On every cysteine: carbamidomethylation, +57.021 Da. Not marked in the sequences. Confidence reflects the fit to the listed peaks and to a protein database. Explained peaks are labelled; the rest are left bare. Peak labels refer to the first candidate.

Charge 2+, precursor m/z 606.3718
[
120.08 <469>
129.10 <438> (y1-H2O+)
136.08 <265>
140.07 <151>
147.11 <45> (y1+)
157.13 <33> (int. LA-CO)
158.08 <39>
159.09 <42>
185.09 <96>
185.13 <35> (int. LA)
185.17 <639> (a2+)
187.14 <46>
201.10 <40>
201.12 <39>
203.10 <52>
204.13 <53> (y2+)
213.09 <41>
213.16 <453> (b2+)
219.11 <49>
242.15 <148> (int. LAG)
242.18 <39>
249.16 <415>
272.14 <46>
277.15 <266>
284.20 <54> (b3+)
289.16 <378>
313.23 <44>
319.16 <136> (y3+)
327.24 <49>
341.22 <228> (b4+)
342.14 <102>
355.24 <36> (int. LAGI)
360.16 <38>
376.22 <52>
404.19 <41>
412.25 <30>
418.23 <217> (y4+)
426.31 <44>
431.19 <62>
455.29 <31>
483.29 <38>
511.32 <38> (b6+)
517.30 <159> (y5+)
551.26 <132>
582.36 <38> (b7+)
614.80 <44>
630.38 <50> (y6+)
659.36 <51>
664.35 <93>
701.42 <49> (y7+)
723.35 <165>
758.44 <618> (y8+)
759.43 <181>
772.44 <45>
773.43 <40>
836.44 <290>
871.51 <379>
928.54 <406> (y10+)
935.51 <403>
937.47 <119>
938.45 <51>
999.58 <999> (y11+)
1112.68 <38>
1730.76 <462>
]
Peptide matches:
1) VLAGIGAIVVDGK (almost certain)
Mods: none | Explained intensity: 47% | Cleavages seen: 11 of 12 | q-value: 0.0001 | Source protein: E3 ubiquitin-protein ligase TRIM33 (LOC113500246, A0A7E5W7Z8) | Protein's organism: Trichoplusia ni | Neutral mass: 1210.729 Da

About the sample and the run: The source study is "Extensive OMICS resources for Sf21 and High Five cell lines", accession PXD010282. Organisms in this study: Spodoptera frugiperda and Trichoplusia ni. Protein cleavage by trypsin. Where isotope peaks gave a fragment's charge, it was converted to its singly charged m/z.